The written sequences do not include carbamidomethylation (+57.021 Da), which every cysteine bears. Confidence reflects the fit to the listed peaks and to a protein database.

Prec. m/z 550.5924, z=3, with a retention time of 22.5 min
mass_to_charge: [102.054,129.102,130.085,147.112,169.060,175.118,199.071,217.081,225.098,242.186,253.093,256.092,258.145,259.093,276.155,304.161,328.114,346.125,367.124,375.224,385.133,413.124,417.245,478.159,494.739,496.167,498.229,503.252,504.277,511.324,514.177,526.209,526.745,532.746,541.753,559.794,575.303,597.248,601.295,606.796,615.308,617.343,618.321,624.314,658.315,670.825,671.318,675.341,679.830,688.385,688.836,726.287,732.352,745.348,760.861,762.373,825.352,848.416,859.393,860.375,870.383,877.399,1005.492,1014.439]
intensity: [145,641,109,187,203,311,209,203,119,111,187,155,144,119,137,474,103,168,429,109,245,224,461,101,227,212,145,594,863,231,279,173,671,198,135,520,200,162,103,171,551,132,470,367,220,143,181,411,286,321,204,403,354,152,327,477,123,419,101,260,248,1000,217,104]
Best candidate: EGSEELKDSGNSLER
Certainty: 99%
Elemental formula: C65H108N20O30
Calculated mass: 1648.7540 Da
Precursor mass error: +0.8 ppm
Matched intensity: 64%
Bond coverage: 14 of 14
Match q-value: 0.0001
Stretches of unproven order: none
Identified fragments: 877.399: y(8); 504.277: y(4); 503.252: y(9)^2; 615.308: y(11)-H2O^2; 559.794: y(10)^2; 762.373: y(7); 304.161: y(2); 618.321: y(5); 417.245: y(3); 675.341: y(6); 624.314: y(11)^2; 732.352: y(13)^2; 760.861: y(14)^2; 175.118: y(1); 679.830: y(12)-H2O^2; 514.177: b(5)-H2O; 860.375: y(8)-NH3; 870.383: b(8)-H2O; 385.133: b(4)-H2O; 494.739: y(9)-NH3^2; 658.315: y(6)-NH3; 1005.492: y(9); 199.071: int(SE-H2O); 688.836: y(12)^2; 169.060: b(2)-H2O; 217.081: int(SE); 346.125: int(SEE); 256.092: b(3)-H2O; 745.348: y(7)-NH3; 102.054: a(1); 259.093: int(EE); 242.186: int(LK); 1014.439: b(10)-H2O; 601.295: y(5)-NH3; 328.114: int(SEE-H2O); 859.393: y(8)-H2O

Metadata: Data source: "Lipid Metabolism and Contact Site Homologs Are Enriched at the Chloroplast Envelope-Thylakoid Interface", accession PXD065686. The sample was sourced from Lathyrus oleraceus. Conditions of this sample: material: chloroplast membrane fraction; extract: sucrose gradient membrane fraction, in-gel tryptic digest. The digestion used trypsin. Recorded on Orbitrap Eclipse.